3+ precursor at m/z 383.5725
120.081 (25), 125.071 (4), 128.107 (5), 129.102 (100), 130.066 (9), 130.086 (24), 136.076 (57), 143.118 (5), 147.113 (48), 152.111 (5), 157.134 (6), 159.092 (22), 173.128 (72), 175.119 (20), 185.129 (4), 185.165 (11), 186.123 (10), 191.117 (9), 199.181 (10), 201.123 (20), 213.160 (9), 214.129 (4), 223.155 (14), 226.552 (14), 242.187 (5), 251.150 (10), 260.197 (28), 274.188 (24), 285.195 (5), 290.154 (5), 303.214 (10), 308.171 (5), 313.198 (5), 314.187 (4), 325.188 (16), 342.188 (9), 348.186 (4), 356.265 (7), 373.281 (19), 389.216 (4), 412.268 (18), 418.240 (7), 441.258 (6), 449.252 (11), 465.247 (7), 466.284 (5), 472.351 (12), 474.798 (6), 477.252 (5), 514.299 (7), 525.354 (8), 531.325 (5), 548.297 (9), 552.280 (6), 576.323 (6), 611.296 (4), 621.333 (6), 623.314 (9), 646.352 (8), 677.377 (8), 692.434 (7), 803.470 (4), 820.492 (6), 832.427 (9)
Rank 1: SIKQGYVLLK - almost certain
Chemical formula: C54H93N13O14 | Monoisotopic mass: 1147.6965 Da | Error: -0.7 ppm | Bond coverage: 8 of 9 | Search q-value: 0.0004 | From protein: EDD domain protein, DegV family (Ferpe_0892, H9UBW1) | Position in protein: 118-127 | Organism: Fervidobacterium pennivorans | Measured neutral mass: 1147.696 Da
Peaks accounted for: y1-H2O (129.102), y1-NH3 (130.086), imm(Y) (136.076), y1 (147.113), a2 (173.128), b2 (201.123), y2-H2O (242.187), y2 (260.197), y3 (373.281), y8-NH3++ (466.284), y4 (472.351), y8++ (474.798), b5 (514.299), y6 (692.434), y7-NH3 (803.470), y7 (820.492)

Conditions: Taxonomy: Fervidobacterium pennivorans DSM 9078. Conditions of this sample: strain: DSM 9078; genome: CP003260. The protein sample was treated with trypsin for digestion. Measurements were performed with Orbitrap Exploris 480 as the instrument.